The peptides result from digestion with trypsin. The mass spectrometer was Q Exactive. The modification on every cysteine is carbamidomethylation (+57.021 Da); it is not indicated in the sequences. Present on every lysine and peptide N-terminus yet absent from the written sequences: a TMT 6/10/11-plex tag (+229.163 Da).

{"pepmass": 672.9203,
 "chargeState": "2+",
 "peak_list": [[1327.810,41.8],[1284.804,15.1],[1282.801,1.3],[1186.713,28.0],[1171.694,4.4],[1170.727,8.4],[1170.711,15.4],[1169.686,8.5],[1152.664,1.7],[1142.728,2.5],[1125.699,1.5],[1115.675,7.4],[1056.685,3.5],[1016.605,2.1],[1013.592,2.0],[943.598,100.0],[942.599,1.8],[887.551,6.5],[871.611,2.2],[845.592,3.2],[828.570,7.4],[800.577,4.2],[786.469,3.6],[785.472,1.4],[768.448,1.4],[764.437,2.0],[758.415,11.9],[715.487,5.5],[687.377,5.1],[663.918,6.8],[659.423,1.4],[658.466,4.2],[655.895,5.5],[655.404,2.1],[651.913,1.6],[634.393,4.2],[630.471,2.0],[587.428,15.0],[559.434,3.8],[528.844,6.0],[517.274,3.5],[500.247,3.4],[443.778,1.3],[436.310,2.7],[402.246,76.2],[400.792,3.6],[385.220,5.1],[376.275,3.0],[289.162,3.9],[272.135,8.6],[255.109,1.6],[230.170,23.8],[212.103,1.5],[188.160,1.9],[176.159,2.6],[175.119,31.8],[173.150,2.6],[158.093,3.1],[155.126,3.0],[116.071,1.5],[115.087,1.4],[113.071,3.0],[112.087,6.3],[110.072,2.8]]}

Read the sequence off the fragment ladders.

Precursor: m/z 672.9203; charge: 2+; neutral mass: 1343.826 Da.

With water plus a proton (19.018) as the starting point, the y ladder from the C-terminus reads:
y1 175.119: +156.101 = R
y2 289.162: +114.043 = N
y3 402.246: +113.084 = L/I
y4 517.274: +115.028 = D
y6 687.377: +170.103 = a mass that would fit A + V, or G + L/I
y7 758.415: +71.038 = A
From the final y ion to the full peptide (MH+): 586.42 = K(+229.16) with the terminal +229.16

b ladder as read from the N-terminus, with a proton (1.007) as the base:
b1 587.428: +586.421 = K(+229.16) with the terminal +229.16
b2 658.466: +71.038 = A
b3 715.487: +57.021 = G
b4 828.570: +113.083 = L/I
b5 943.598: +115.028 = D
b6 1056.685: +113.087 = L/I
b7 1170.727: +114.042 = N
Delta (MH+ - H2O - last b): 156.10 = R

The peptide matched here is KAGIDINR; its mass is calculated as 1343.829 Da. These steps cannot tell L from I.

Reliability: 99%
Fragment ions: 112.087 is imm(R-NH3), 158.093 is y(1)-NH3, 175.119 is y(1), 230.170 is cleaved tag, 272.135 is y(2)-NH3, 289.162 is y(2), 385.220 is y(3)-NH3, 402.246 is y(3), 500.247 is y(4)-NH3, 517.274 is y(4), 528.844 is b(6)++, 559.434 is a(1), 587.428 is b(1), 630.471 is a(2), 658.466 is b(2), 663.918 is precursor-H2O++, 687.377 is y(6), 715.487 is b(3), 758.415 is y(7), 800.577 is a(4), 828.570 is b(4), 943.598 is b(5), 1056.685 is b(6), 1142.728 is a(7), 1170.727 is b(7)